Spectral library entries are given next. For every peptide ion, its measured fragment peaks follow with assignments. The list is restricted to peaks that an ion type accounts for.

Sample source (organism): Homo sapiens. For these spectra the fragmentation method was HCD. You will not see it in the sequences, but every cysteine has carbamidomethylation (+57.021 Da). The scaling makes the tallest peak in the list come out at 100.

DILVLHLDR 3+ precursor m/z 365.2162
110.072 = 9 (imm H), 158.092 = 1 (y1-17), 175.119 = 18 (y1), 185.165 = 35 (int. LV-28),
201.123 = 100 (a2), 213.160 = 17 (int. LV), 223.155 = 5 (int. LH-28), 229.118 = 8 (b2),
251.150 = 13 (int. LH), 270.648 = 44 (y4^2), 290.146 = 6 (y2), 327.190 = 30 (y5^2),
350.219 = 3 (int. VLH), 376.724 = 12 (y6^2), 386.203 = 1 (y3-17), 403.230 = 28 (y3),
433.266 = 12 (y7^2), 463.304 = 1 (int. LVLH), 479.262 = 1 (int. LHLD), 523.262 = 2 (y4-17),
540.289 = 38 (y4), 636.350 = 2 (y5-17), 653.372 = 49 (y5), 752.441 = 7 (y6)
Estimated probability: 0.99